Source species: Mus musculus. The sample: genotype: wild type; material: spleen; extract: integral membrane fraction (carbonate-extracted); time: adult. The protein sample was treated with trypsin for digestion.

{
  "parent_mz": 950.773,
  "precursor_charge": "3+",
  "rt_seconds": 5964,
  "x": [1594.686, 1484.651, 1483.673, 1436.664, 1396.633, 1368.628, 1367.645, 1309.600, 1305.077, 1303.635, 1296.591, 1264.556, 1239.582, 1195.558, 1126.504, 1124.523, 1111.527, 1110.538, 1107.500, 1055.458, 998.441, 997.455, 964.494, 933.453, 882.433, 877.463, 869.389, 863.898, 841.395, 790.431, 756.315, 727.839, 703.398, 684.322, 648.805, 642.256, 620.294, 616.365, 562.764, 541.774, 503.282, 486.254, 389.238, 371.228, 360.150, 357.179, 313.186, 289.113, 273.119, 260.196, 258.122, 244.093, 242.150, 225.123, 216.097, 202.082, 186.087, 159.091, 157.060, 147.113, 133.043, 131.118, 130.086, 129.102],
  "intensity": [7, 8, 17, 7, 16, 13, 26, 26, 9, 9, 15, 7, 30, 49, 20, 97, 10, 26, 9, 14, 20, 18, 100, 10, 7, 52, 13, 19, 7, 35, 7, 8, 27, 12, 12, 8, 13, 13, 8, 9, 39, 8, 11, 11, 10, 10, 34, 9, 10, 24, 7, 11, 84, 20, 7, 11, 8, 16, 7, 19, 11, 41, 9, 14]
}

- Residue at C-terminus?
  Lysine, i.e. K.

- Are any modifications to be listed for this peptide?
  Yes. What should be reported: oxidation on M6 and carbamidomethylation on C17.

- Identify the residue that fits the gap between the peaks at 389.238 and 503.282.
  The spacing comes out at 114.044. That corresponds to asparagine (N), residue mass 114.043.

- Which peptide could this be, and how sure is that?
  LQAWVM(+15.99)HDIEGASSNAC(+57.02)SSSSLNELK - confident

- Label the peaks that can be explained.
  129.102 y(1)-H2O
130.086 y(1)-NH3
133.043 C(cam) immonium
147.113 y(1)
159.091 W immonium
186.087 int. NA
202.082 int. SN
216.097 int. GAS
225.123 b(2)-NH3
242.150 b(2)
244.093 int. NE
258.122 int. AW
260.196 y(2)
273.119 int. SNA
289.113 int. SSN
313.186 b(3)
357.179 int. LNE
360.150 int. ASSN
371.228 y(3)-H2O
389.238 y(3)
486.254 y(4)-NH3
503.282 y(4)
562.764 y(10)²⁺
616.365 y(5)
620.294 b(10)²⁺
648.805 b(11)²⁺
684.322 b(12)²⁺
703.398 y(6)
727.839 b(13)²⁺
790.431 y(7)
863.898 b(16)²⁺
877.463 y(8)
882.433 b(7)
933.453 b(8)-CH4SO
964.494 y(9)
997.455 b(8)
1107.500 y(10)-NH3
1110.538 b(9)
1124.523 y(10)
1195.558 y(11)
1239.582 b(10)
1296.591 b(11)
1303.635 b(12)-CH4SO
1305.077 y(24)²⁺
1309.600 y(12)
1367.645 b(12)
1396.633 y(13)
1436.664 b(13)-H2O
1483.673 y(14)
1594.686 y(16)-NH3

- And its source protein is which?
  ADP-ribosyl cyclase/cyclic ADP-ribose hydrolase 1 (Cd38, P56528), residues 242 to 267.